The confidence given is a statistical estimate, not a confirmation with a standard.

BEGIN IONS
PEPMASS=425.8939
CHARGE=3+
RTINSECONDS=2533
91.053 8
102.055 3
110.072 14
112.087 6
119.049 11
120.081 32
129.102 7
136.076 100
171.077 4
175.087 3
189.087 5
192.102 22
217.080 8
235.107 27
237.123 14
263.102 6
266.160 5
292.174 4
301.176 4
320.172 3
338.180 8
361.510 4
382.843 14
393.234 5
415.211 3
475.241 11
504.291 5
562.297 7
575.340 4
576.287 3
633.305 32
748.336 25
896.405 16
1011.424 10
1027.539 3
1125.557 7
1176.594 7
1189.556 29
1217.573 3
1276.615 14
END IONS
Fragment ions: y3 at 415.211, y9 at 1176.594, b4 at 504.291, b5 2+ at 301.176, b5-H2O 2+ at 292.174, immonium H at 110.072, immonium R-NH3 at 112.087, immonium F at 120.081, immonium Y at 136.076
Shortlist:
1) VFRTPPYHKM, 90%
Modified residues: none
Formula: C60H90N16O13S
Calculated mass: 1274.6594 Da
Error: +0.4 ppm
Bonds covered: 4 of 9
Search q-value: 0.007
Protein: Nuclear factor NF-kappa-B p100 subunit (NFKB2, Q00653)
Taxon: Homo sapiens
Order not fixed by the main ion series: F2-T4, P6-Y7, H8-M10

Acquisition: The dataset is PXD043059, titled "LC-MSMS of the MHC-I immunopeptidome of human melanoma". The sample comes from Homo sapiens. Recorded for this sample: extract: MHC class I immunoprecipitated peptides. Was there a digestion step? No, the peptides were measured without protease treatment. Data acquired on orbitrap.